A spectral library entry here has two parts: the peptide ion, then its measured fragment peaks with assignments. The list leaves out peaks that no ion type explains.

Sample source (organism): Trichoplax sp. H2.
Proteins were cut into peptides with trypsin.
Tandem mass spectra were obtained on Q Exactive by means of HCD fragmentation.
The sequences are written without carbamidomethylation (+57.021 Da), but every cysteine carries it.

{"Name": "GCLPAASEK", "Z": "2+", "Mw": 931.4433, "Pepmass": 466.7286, "m_z": [70.066, 86.097, 129.102, 141.102, 147.113, 169.098, 190.065, 218.060, 240.134, 363.187, 434.224, 456.209, 602.314, 715.396], "intensity": [5, 100, 4, 3, 4, 4, 13, 92, 33, 4, 6, 4, 68, 12], "label": ["imm. P", "imm. L/I", "y1-H2O", "PA-CO internal", "y1", "PA internal", "a2", "b2", "PAA internal", "y3", "y4", "PAASE internal", "y6", "y7"]}
Match probability: 99%

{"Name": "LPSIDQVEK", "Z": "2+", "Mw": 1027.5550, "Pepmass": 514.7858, "m_z": [72.081, 84.045, 84.081, 86.097, 88.040, 101.071, 102.055, 129.102, 130.086, 147.113, 157.097, 183.149, 185.092, 211.144, 216.097, 229.117, 244.093, 258.143, 276.155, 298.176, 343.159, 444.211, 458.242, 503.281, 618.309, 731.391, 818.423, 915.469], "intensity": [34, 8, 17, 100, 4, 3, 9, 24, 12, 18, 7, 11, 11, 9, 3, 3, 3, 2, 4, 3, 2, 2, 63, 3, 7, 9, 20, 3], "label": ["imm. V", "imm. E-H2O", "imm. K-NH3", "imm. L/I", "imm. D", "imm. Q", "imm. E", "y1-H2O", "y1-NH3", "y1", "PS-CO internal", "a2", "PS internal", "b2", "DQ-CO internal", "ID internal", "DQ internal", "y2-H2O", "y2", "b3", "DQV internal", "SIDQ internal", "y8^2", "y4", "y5", "y6", "y7", "y8"]}
Match probability: 99%

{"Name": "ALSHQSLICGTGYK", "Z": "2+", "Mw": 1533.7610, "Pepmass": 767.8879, "m_z": [110.072, 129.102, 130.086, 136.075, 147.113, 157.134, 185.128, 197.103, 225.098, 266.124, 310.175, 381.224, 409.219, 525.266, 537.275, 624.307, 632.310, 632.807, 667.321, 675.827, 685.295, 759.376, 798.381, 850.469, 911.465, 998.489, 1109.520, 1126.551], "intensity": [100, 28, 27, 37, 64, 36, 27, 28, 87, 18, 29, 37, 24, 79, 31, 21, 63, 72, 17, 64, 39, 30, 21, 26, 18, 77, 67, 60], "label": ["imm. H", "y1-H2O", "y1-NH3", "imm. Y", "y1", "a2", "b2", "SH-CO internal", "SH internal", "HQ internal", "y2", "a4", "b4", "y5", "b5", "b6", "y11^2", "y11^2 13C", "y12-NH3^2", "y12^2", "y6", "precursor-NH3^2", "y7", "b8", "y8", "y9", "y10-NH3", "y10"]}
Match probability: 99%